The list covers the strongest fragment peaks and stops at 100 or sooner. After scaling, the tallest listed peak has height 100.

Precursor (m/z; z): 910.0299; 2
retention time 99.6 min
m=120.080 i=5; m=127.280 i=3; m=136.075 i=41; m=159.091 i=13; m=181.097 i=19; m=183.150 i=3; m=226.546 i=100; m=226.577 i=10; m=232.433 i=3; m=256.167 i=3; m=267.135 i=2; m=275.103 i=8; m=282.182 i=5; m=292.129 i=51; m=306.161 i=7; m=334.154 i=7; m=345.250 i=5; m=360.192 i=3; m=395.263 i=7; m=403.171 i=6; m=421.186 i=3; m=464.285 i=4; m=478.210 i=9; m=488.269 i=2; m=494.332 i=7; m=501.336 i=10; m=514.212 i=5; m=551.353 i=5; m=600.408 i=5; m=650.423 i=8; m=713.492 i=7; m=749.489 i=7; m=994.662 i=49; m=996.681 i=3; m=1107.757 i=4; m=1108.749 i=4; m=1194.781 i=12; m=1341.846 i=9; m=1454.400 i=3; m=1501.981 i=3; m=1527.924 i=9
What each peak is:
mz,ion
120.080,immonium F
136.075,immonium Y
159.091,immonium W
256.167,internal VGV
275.103,b_2-17
282.182,internal PLA
292.129,b_2
306.161,internal WF-28
334.154,internal WF
345.250,y_3
395.263,internal LPLA
421.186,internal WFS
478.210,b_3
494.332,internal PLALV
501.336,y_5
551.353,internal PLALVG
600.408,y_6
713.492,y_7
994.662,y_10
1107.757,y_11
1194.781,y_12
1341.846,y_13
1527.924,y_14
Call: YQWFSLPLALVGVVVK (99%)
Modifications: none; Formula: C91H139N19O20; Precursor mass error: +0.5 ppm; Intensity explained: 60%; Backbone bonds with an ion: 9 of 15; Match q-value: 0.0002; Protein match: M18 family aminopeptidase (SAMN02745226_00686, A0A1M7SBR1); Location: 121-136; Organism: Fervidobacterium gondwanense; Order taken from the database: Y1-Q2, P7-A9, G12-V13, V14-K16

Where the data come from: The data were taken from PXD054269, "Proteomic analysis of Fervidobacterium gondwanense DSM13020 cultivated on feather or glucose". Organism(s): Fervidobacterium gondwanense DSM 13020. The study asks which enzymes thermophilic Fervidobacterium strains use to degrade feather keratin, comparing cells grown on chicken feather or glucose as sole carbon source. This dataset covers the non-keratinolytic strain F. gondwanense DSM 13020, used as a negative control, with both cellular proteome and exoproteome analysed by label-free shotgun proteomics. Conditions of this sample: strain: DSM 13020; genome: CP126501. Digestion was done with trypsin. The mass spectrometer was Orbitrap Exploris 480.